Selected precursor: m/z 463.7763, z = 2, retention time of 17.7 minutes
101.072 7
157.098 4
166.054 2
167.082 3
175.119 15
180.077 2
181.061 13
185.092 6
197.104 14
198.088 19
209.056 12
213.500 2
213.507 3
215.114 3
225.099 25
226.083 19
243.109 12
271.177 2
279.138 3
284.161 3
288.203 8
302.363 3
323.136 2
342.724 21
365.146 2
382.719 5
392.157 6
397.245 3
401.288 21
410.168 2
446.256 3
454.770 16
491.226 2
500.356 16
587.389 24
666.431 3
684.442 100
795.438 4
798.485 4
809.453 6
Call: QNPSVIIR [99%]
Formula: C40H71N13O12; Theoretical neutral mass: 925.5345 Da; Cleavages seen: 7 of 7; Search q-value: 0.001; Measured neutral mass: 925.538 Da
Fragment matches:
101.072 a1
157.098 int. PS-CO
167.082 int. PS-H2O
175.119 y1
185.092 int. PS
215.114 a2
225.099 b2-H2O
226.083 b2-NH3
243.109 b2
271.177 y2-NH3
284.161 int. PSV
288.203 y2
323.136 b3-NH3
342.724 y6(2+)
397.245 int. PSVI
401.288 y3
410.168 b4-NH3
454.770 parent-H2O(2+)
500.356 y4
587.389 y5
666.431 y6-H2O
684.442 y6
798.485 y7

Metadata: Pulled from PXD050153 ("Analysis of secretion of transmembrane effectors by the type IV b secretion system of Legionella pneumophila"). The biological source of the sample is Legionella pneumophila. The protein sample was treated with trypsin for digestion. MS instrument: Q Exactive | fragmentation: HCD.